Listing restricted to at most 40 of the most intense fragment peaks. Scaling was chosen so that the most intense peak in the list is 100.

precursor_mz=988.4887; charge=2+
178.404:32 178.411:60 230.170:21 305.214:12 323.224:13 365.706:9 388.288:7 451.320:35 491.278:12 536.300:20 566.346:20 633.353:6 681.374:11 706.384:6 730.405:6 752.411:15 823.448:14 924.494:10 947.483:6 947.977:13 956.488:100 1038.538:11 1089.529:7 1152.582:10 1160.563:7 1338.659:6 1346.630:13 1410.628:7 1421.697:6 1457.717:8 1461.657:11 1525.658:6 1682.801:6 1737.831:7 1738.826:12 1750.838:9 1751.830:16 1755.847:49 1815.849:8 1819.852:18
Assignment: [+304.2071]-GEM[+15.9949]WNNTAADDK[+304.2071]
Conf.: firm, 99%
Mods: a TMTpro tag on the N-terminus, oxidation on M3 and a TMTpro tag on K12 | Theoretical neutral mass: 1974.9602 Da | Error: +1.3 ppm | Backbone bonds with an ion: 10 of 11 | Cleavage: one end was not made by the enzyme | Order not fixed by the main ion series: G1-E2
Fragment annotation: intact tag = 305.214, y1 = 451.320, b2 = 491.278, y2 = 566.346, y3 = 681.374, y4 = 752.411, y5 = 823.448, y6 = 924.494, prec-CH4SO^2+ = 956.488, y7 = 1038.538, b7-CH4SO = 1089.529, y8 = 1152.582, b8-CH4SO = 1160.563, y9 = 1338.659, b10-CH4SO = 1346.630, b10 = 1410.628, y10-CH4SO = 1421.697, b11-CH4SO = 1461.657, b11 = 1525.658

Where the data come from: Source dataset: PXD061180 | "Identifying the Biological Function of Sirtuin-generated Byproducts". The biological material was derived from Homo sapiens. Sample details: strain: HCT116; material: cell lysate; extract: soluble fraction after 48-58 °C heat gradient; multiplexed treatments: water control, O-acetyl-ADP-ribose, ADP-ribose, nicotinamide, NAD, AMP (1 mM each). The protease here was trypsin. Instrument: Orbitrap Fusion Lumos; fragmentation: HCD.